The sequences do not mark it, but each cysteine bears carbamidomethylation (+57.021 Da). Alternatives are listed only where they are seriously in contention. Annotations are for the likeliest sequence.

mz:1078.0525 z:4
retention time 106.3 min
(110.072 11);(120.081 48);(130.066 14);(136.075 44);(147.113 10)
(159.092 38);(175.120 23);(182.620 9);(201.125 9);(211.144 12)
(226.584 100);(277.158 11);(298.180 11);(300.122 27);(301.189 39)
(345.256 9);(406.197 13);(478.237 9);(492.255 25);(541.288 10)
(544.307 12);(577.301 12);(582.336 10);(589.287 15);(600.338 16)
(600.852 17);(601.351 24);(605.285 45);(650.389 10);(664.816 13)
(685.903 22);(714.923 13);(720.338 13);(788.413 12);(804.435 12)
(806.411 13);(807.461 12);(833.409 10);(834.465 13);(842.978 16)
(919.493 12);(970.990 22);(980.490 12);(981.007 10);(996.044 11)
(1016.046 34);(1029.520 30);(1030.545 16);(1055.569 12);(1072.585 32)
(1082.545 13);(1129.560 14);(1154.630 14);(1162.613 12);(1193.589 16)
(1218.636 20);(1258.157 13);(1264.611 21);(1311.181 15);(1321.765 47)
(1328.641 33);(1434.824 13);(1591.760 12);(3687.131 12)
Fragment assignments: {"110.07": "H immonium", "120.08": "F immonium", "136.08": "Y immonium", "159.09": "W immonium", "175.12": "y1+", "300.12": "internal DPS", "406.20": "internal LYE", "541.29": "y4-CH4SO+", "544.31": "b10++", "600.85": "b11++", "601.35": "b11++ iso1", "605.29": "y4+", "650.39": "b12++", "664.82": "y11++", "685.90": "b13++", "807.46": "b15++", "833.41": "y6+", "842.98": "b16++", "1016.05": "b20++", "1029.52": "y8+", "1072.59": "b21++", "1218.64": "b23++", "1328.64": "y11+"}
Possible sequences:
  LLAVHIMHTALVAGWAGSMALYELAVFDPSDPVLDPM(+15.99)WR: 90%
Molecular formula: C199H302N48O53S3 | Precursor error: +5.4 ppm | Intensity explained: 44% | Bonds covered: 14 of 38 | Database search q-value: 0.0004 | Species: Arabidopsis thaliana | Order taken from the database: L1-A10, G14-W15, G17-A20, Y22-E23, L24-D28, P29-D31, P32-V33, L34-D35, P36-W38

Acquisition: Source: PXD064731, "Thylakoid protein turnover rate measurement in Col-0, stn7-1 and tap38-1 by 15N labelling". Species of origin: Arabidopsis thaliana. Thylakoid proteins reduced (TCEP), alkylated (iodoacetamide), trypsin in-solution digest, C18 desalting; nano-LC (Ultimate 3000, PepMap C18) on Orbitrap Exploris 240 with a long acetonitrile gradient; 15N metabolic labelling for turnover. Conditions of this sample: strain: Col-0; genotype: wild type; treatment: 15N metabolic labelling. The digest was prepared with trypsin. Fragmentation by HCD; spectra measured on Orbitrap Exploris 240.